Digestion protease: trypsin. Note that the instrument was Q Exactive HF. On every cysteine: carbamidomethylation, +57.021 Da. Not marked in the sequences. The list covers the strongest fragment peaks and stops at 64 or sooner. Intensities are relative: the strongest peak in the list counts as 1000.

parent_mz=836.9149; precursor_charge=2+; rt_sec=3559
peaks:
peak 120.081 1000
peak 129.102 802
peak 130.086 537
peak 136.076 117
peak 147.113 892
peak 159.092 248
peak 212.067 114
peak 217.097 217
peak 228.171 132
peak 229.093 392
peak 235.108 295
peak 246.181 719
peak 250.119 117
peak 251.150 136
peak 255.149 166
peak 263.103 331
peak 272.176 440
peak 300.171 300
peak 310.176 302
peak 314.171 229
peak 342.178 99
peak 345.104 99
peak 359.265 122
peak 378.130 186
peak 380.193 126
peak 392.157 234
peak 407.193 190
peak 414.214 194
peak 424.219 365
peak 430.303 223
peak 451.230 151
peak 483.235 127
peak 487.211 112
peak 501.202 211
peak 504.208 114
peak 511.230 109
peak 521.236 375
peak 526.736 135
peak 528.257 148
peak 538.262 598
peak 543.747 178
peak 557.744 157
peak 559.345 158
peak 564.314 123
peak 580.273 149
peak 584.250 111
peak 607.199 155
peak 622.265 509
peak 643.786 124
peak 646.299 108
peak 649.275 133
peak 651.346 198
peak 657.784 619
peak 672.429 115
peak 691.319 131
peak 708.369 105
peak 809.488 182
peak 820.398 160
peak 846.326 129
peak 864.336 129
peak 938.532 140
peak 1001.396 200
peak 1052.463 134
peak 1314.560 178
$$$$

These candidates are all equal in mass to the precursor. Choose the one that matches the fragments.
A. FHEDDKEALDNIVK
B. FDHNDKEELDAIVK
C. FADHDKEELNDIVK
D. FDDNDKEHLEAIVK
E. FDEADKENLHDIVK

Which one? D, FDDNDKEHLEAIVK. In terms of matched b and y ions, the counts are 5 for A, 8 for B, 5 for C, 18 for D and 6 for E.

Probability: 0.99
Fragment assignments: immonium F = 120.081 | y1-H2O = 129.102 | y1-NH3 = 130.086 | y1 = 147.113 | y2-H2O = 228.171 | a2 = 235.108 | y2 = 246.181 | internal-HL = 251.150 | b2 = 263.103 | internal-LEA = 314.171 | internal-DDN = 345.104 | y3 = 359.265 | b3 = 378.130 | internal-EHL = 380.193 | y4 = 430.303 | internal-HLEA = 451.230 | internal-NDKE = 487.211 | b8^2 = 501.202 | b9^2 = 557.744 | y5 = 559.345 | b5 = 607.199 | b10^2 = 622.265 | b11-NH3^2 = 649.275 | b11^2 = 657.784 | y6 = 672.429 | y7 = 809.488 | b7-H2O = 846.326 | b7 = 864.336 | y8 = 938.532 | b8 = 1001.396 | b11 = 1314.560